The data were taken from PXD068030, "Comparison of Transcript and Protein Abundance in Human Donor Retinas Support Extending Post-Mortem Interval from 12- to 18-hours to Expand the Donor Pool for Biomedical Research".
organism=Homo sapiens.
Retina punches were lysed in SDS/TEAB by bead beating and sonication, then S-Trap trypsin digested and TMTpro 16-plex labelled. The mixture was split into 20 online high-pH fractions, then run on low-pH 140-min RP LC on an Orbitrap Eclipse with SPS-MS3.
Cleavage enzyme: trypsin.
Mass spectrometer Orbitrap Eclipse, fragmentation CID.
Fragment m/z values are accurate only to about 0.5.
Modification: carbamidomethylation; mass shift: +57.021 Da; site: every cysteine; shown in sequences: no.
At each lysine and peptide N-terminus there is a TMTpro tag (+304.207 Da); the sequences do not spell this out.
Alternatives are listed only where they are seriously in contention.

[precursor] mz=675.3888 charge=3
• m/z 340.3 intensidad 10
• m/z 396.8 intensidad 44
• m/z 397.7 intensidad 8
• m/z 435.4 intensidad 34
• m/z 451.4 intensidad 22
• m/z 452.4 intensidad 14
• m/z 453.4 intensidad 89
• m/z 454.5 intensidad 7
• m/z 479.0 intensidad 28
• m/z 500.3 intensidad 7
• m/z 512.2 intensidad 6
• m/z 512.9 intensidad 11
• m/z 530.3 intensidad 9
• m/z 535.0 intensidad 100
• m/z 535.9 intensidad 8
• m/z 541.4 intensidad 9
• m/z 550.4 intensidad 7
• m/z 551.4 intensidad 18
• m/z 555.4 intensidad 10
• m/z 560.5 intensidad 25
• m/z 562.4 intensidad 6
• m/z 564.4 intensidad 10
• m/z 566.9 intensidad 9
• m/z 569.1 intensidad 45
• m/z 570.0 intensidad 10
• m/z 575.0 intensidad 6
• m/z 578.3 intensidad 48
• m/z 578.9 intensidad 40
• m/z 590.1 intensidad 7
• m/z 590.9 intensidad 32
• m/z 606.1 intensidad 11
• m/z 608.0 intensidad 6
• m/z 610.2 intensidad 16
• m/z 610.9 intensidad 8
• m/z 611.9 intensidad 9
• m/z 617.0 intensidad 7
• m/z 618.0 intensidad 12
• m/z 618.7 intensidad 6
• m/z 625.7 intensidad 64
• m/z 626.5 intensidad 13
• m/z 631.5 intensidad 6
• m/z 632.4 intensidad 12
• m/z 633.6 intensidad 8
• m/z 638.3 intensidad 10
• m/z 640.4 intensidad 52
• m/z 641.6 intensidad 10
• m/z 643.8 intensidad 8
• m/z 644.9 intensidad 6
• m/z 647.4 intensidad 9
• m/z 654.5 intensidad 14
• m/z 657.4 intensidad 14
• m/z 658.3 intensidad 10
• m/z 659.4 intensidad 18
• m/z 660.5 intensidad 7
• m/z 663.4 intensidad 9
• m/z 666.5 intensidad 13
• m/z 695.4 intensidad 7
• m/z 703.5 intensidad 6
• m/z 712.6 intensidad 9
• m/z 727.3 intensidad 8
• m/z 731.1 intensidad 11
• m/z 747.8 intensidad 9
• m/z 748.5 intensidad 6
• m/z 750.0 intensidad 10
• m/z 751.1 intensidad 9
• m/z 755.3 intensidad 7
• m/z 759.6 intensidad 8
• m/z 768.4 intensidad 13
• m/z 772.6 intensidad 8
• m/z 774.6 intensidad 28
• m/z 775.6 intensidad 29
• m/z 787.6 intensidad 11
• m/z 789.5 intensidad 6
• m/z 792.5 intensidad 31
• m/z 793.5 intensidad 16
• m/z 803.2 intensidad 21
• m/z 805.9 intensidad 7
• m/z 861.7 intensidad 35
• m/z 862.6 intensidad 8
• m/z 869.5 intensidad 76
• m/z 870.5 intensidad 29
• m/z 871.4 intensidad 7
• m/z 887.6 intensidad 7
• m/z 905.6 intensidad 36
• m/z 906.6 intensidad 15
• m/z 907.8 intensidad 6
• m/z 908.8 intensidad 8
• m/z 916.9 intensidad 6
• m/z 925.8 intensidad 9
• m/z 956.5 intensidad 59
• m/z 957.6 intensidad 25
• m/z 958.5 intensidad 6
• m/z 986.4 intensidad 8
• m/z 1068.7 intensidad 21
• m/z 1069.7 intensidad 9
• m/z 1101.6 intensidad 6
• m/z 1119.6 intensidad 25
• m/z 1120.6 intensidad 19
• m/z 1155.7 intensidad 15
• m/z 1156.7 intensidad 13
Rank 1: FVQLLYSPIENIQR (confidence 0.99)
Modifications: only the fixed ones | Theoretical neutral mass: 2023.1427 Da | Error: +0.9 ppm | Intensity explained: 49% | Bond coverage: 9 of 13 | Neutral mass: 2023.145 Da | Stretches of unproven order: F1-L4, N11-I12
Interpreted peaks: y4 = 530.3; y5 = 659.4; y6 = 772.6; y7 = 869.5; y7^2+ = 435.4; y8 = 956.5; y8^2+ = 479.0; y9 = 1119.6; y9^2+ = 560.5; y10^2+ = 617.0; b4 = 792.5; b5 = 905.6; b5^2+ = 453.4; b6 = 1068.7; b6^2+ = 535.0; b7 = 1155.7; b7^2+ = 578.3; b12^2+ = 861.7; b13^2+ = 925.8; y9-H2O = 1101.6; b5-H2O = 887.6; b8-H2O^2+ = 618.0; b2 or y9-H2O^2+ = 551.4; y5 iso1 = 660.5; b4 iso1 = 793.5; y7 iso1 = 870.5; b5 iso1 = 906.6; y8 iso1 = 957.6; b6 iso1 = 1069.7; y9 iso1 = 1120.6; b7 iso1 = 1156.7